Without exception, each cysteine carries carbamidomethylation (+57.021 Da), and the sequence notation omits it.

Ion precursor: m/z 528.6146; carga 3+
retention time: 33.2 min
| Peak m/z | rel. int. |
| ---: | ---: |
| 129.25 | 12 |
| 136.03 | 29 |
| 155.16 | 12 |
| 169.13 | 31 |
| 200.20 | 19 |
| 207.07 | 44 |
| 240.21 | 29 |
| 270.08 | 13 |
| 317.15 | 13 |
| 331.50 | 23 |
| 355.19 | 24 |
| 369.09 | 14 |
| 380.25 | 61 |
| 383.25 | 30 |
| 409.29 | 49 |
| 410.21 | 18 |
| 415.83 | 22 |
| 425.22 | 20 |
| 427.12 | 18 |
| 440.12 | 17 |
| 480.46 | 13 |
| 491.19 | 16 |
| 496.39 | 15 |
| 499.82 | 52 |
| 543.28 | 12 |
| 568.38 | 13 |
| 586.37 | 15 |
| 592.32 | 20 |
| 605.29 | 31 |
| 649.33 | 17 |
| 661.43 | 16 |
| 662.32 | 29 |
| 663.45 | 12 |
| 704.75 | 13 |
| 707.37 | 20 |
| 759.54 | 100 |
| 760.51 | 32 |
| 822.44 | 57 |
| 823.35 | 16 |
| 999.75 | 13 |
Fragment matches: 759.54 y7+, 380.25 y7++, 499.82 y10++, 409.29 y3+, 760.51 y7+ isotope, 605.29 y5+, 383.25 b4-H2O+, 662.32 y6+, 415.83 y8++, 592.32 y12++, 410.21 y3+ isotope, 440.12 b5-H2O+, 649.33 y13++, 586.37 b6+, 270.08 b3-H2O+, 568.38 b6-H2O+, 663.45 y6+ isotope
Peptide: ESAIGQPAAPGPVPHR (confidence 0.99)
Modifications: none
Molecular formula: C69H110N22O21
Precursor mass error: +0.2 ppm
Share of listed intensity explained: 53%
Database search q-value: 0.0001
Protein's organism: Methylorubrum extorquens
Residues the ladder does not order: E1-A3, G5-Q6, P7-A8, P12-V13, P14-R16

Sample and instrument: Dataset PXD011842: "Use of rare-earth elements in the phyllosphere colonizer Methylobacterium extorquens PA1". Species: Methylorubrum extorquens PA1. Sample details: strain: PA1; material: bacterial cells; setting: in planta (Arabidopsis thaliana phyllosphere). Peptides were generated by digestion with trypsin. Fragmentation by HCD; spectra measured on Orbitrap Fusion. Fragment masses are of low resolution, good to about 0.5 m/z.